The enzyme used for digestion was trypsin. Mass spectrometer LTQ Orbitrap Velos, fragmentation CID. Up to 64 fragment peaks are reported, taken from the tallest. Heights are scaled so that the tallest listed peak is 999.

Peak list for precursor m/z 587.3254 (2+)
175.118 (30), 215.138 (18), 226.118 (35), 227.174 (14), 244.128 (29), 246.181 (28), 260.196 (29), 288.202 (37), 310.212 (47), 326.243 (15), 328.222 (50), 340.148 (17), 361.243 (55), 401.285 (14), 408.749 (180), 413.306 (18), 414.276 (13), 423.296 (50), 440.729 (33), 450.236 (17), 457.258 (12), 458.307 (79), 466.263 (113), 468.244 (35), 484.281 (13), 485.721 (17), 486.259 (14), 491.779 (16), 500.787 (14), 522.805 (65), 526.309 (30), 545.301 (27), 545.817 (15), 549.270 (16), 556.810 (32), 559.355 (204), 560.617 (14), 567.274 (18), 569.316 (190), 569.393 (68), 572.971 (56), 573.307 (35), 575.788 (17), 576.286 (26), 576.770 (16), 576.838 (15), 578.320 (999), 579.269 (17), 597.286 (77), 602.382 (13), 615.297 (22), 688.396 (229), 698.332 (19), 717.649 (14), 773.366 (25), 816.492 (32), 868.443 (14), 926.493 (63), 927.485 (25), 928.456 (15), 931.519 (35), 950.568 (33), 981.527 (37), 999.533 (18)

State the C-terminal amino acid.
R, that is, arginine.

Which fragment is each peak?
175.118 y1, 215.138 a2, 227.174 int(LI), 244.128 int(DK), 288.202 y2, 340.148 b3-H2O, 401.285 y3, 408.749 y7²⁺, 457.258 y8-H2O²⁺, 458.307 y4, 466.263 y8²⁺, 468.244 b4-H2O, 486.259 b4, 522.805 y9²⁺, 559.355 y5, 578.320 prec-H2O²⁺, 597.286 b5-H2O, 615.297 b5, 688.396 y6, 698.332 b6-H2O, 773.366 b7, 816.492 y7, 868.443 b8-H2O, 931.519 y8, 981.527 b9-H2O, 999.533 b9

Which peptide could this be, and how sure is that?
- ELDKETGLIR, 99%